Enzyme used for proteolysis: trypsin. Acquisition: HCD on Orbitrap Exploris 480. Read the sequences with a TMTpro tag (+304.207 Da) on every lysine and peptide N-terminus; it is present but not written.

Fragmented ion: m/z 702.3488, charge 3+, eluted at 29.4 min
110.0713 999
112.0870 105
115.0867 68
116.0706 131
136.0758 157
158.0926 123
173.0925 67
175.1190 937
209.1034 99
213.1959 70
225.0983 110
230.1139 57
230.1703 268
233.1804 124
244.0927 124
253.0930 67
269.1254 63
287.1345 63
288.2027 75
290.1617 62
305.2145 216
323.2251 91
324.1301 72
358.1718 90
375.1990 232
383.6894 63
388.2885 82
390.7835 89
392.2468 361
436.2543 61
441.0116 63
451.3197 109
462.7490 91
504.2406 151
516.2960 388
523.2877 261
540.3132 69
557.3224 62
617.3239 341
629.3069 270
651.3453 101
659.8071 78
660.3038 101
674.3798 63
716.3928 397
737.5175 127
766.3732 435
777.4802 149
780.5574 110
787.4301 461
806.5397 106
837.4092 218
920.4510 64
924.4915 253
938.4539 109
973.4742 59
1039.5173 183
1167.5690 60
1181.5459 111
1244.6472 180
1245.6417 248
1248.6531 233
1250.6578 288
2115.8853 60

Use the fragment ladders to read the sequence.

For the precursor at m/z 702.3488 in charge state 3+, the neutral mass is 2104.025 Da.

y ladder as read from the C-terminus, with water plus a proton (19.018) as the base:
y1 175.1190: +156.1012 = R
y3 375.1990: +200.0800 = a gap that may be A + E, or C + P (this step gives no order)
y4 504.2406: +129.0416 = E
y5 617.3239: +113.0833 = L/I
y6 716.3928: +99.0689 = V
y7 787.4301: +71.0373 = A
y8 924.4915: +137.0614 = H
y9 1039.5173: +115.0258 = D
y10 1167.5690: +128.0517 = Q
Mass difference, last y ion to MH+: 937.46 = a gap, left open

The b series is read from the N-terminus and starts from a proton (1.007):
b1 392.2468: +391.2395 = S with the terminal +304.21
b2 523.2877: +131.0409 = M
b3 651.3453: +128.0576 = Q
b4 766.3732: +115.0279 = D
b5 837.4092: +71.0360 = A
b6 938.4539: +101.0447 = T
b8 1181.5459: +243.0920 = a gap that may be D + Q, or E + N, or G + W (this step gives no order)

So far the sequence reads SMQDATQDHAVLE<gap 200.0800>R, with masses in place of the unread parts. Leu and Ile weigh the same, so both are written L.

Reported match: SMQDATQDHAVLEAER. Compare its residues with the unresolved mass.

Gap 200.0800 -> AE (200.080)
Total: 2104.018 Da calculated, 2104.025 Da from the precursor.

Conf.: very strong
Peak assignments: y_1 (175.1190) | y_3 (375.1990) | y_4 (504.2406) | y_5 (617.3239) | y_6 (716.3928) | y_7 (787.4301) | y_8 (924.4915) | y_8²⁺ (462.7490) | y_9 (1039.5173) | y_10 (1167.5690) | b_1 (392.2468) | b_2 (523.2877) | b_3 (651.3453) | b_4 (766.3732) | b_5 (837.4092) | b_6 (938.4539) | b_8 (1181.5459) | b_9²⁺ (659.8071) | y_1-NH3 (158.0926) | y_2-NH3 (287.1345) | y_3-NH3 (358.1718) | b_6-H2O (920.4510) | internal AT (173.0925) | internal HA (209.1034) | internal DH-CO (225.0983) | internal TQ (230.1139) | internal QD (244.0927) | internal DH (253.0930) | internal DHA (324.1301) | imm. H (110.0713) | imm. R-NH3 (112.0870) | tag ion (305.2145) | b_9²⁺+i (660.3038)